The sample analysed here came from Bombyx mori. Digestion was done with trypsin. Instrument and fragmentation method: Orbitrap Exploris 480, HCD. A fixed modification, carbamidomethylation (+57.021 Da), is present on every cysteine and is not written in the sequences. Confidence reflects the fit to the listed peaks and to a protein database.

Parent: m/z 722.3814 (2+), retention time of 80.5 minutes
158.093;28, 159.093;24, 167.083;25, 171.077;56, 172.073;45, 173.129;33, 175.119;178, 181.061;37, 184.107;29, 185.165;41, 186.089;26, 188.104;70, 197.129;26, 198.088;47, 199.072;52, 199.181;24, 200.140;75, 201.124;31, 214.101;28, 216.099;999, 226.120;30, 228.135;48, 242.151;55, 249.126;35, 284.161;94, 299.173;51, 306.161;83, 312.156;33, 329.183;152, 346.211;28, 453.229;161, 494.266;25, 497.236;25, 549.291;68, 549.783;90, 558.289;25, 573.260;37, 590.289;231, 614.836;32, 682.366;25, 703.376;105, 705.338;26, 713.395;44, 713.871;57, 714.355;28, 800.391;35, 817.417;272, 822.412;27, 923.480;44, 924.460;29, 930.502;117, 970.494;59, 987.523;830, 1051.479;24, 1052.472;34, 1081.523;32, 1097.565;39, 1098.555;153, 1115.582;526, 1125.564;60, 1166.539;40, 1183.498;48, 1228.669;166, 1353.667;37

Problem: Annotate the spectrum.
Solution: 175.12 [y1] | 306.16 [y2] | 453.23 [y3] | 590.29 [y4] | 703.38 [y5] | 817.42 [y6] | 930.50 [y7] | 987.52 [y8] | 494.27 [y8^2] | 1115.58 [y9] | 558.29 [y9^2] | 1228.67 [y10] | 614.84 [y10^2] | 216.10 [b2] | 329.18 [b3] | 158.09 [y1-NH3] | 573.26 [y4-NH3] | 800.39 [y6-NH3] | 970.49 [y8-NH3] | 1098.56 [y9-NH3] | 549.78 [y9-NH3^2] | 198.09 [b2-H2O] | 199.07 [b2-NH3] | 312.16 [b3-NH3] | 497.24 [b5-NH3] | 188.10 [a2] | 713.87 [precursor-NH3^2] | 186.09 [internal-QG] | 200.14 [internal-NI-CO] | 228.14 [internal-NI] | 242.15 [internal-IQ] | 299.17 [internal-IQG]

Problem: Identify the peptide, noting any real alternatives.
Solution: TNIQGLNIHFMR
Probability correct: 99%

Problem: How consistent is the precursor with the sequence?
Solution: The error is +2.1 ppm, given a calculated m/z of 722.3799.

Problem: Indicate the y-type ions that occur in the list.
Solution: y1, y2, y3, y4, y5, y6, y7, y8, y9 and y10.

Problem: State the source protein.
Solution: Juvenile hormone epoxide hydrolase (JHEH, Q6U6J0), residues 123 to 134 (other genes whose proteins hold it: 1).

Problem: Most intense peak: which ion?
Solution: Peak at m/z 216.099, assigned b2: the first 2 residues (TN), charge 1+.